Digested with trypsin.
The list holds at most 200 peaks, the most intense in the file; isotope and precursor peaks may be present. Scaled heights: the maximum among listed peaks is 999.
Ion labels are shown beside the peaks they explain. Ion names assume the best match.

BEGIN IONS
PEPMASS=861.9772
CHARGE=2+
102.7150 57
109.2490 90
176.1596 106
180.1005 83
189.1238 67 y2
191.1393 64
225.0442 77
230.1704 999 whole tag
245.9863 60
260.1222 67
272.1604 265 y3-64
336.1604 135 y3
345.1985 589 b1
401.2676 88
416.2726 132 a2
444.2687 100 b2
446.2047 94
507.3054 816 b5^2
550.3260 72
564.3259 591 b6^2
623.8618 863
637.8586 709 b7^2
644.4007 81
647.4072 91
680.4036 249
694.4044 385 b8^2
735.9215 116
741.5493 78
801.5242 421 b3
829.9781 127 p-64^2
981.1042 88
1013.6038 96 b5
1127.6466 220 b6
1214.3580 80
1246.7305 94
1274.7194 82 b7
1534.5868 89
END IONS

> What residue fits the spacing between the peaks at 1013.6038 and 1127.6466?
A gap of 114.0428 fits asparagine (N), residue mass 114.0429.

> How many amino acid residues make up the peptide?
11 amino acid residues.

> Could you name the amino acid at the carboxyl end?
Leucine or isoleucine [L/I].

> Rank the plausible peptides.
[TMT6plex]-DVK[TMT6plex]PDNFLM[Oxidation]GL
Match probability: 99%